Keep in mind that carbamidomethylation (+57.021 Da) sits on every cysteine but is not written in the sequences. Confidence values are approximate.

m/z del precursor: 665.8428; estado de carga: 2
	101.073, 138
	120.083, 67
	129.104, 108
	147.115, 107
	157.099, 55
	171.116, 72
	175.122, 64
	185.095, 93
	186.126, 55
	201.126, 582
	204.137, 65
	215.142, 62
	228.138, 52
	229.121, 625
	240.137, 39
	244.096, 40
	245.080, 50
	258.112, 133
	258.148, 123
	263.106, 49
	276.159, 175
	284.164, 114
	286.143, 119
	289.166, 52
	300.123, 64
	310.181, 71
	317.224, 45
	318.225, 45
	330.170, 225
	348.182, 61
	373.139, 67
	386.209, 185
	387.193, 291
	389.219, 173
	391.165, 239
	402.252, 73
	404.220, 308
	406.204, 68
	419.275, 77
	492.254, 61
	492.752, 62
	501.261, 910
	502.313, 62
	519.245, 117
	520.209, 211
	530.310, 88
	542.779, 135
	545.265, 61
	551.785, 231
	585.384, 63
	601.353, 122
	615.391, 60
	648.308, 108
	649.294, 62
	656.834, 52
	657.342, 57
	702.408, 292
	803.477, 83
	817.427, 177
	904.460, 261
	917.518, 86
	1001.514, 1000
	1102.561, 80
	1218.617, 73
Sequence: DLTPSDTAQLNR
Assignment confidence: 0.99
Modifications: none
Monoisotopic mass: 1329.6525 Da
Matched intensity: 57%
Backbone bonds with an ion: 9 of 11
Precursor neutral mass: 1329.671 Da
Residues whose order the peaks leave open: D1-L2, D6-T7
What each peak is: 175.122 y1, 289.166 y2, 402.252 y3, 530.310 y4, 601.353 y5, 817.427 y7, 904.460 y8, 1001.514 y9, 501.261 y9^2, 1102.561 y10, 551.785 y10^2, 229.121 b2, 330.170 b3, 492.254 y9-H2O^2, 492.752 y9-NH3^2, 542.779 y10-H2O^2, 201.126 a2, 656.834 parent-H2O^2, 157.099 internal PS-CO, 185.095 internal PS, 215.142 internal LT, 228.138 internal LN, 286.143 internal TPS, 300.123 internal PSD, 101.073 imm. Q, 657.342 parent-H2O^2 iso1

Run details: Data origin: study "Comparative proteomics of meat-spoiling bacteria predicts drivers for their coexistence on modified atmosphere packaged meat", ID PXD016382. Recorded for this sample: material: bacterial cells; medium: meat simulation medium; time: exponential growth phase. The proteins were cleaved with trypsin. Setup: Q Exactive HF-X, HCD.